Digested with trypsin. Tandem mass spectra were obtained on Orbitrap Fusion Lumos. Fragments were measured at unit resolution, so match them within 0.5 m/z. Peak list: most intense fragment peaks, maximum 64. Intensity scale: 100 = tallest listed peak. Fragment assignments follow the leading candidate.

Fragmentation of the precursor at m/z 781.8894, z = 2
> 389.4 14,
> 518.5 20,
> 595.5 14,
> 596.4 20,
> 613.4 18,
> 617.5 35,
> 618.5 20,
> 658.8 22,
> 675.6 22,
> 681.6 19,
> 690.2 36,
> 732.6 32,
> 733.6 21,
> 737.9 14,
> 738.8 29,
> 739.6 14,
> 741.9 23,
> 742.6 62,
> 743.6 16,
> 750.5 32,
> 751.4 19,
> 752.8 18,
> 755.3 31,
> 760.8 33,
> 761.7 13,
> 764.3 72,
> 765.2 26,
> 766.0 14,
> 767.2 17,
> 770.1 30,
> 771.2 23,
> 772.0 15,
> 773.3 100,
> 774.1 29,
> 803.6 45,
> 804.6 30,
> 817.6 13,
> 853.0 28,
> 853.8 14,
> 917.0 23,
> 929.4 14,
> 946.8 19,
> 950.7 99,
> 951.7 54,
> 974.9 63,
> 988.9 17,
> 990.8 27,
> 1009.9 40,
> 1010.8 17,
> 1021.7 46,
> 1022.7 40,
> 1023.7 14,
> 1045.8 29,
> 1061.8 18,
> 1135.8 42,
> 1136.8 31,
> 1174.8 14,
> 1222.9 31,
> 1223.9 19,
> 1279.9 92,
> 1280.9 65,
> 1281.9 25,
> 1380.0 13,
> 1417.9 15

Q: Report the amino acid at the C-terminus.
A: K, that is, lysine.

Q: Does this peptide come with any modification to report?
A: Nope.

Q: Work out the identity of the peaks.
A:
  773.3 precursor-18^2
  950.7 y8
  1279.9 y12
  1280.9 y12+i
  742.6 b8-18
  951.7 y8+i
  1021.7 y9
  803.6 y7
  1135.8 y10
  690.2 y13^2
  617.5 y5
  760.8 b8
  732.6 y6
  1222.9 y11
  1136.8 y10+i
  804.6 y7+i
  738.8 y14^2
  1045.8 b11
  518.5 y4
  596.4 b7-17
  1223.9 y11+i
  946.8 b10
  613.4 b7
  595.5 b7-18
  1174.8 b12
  389.4 y3
  761.7 b8+i

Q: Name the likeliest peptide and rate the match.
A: SPVGSNAFADVEIEK (confidence 0.99)

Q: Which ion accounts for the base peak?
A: m/z 773.3 is precursor-18^2: the whole peptide after loss of water.

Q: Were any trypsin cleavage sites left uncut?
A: Zero.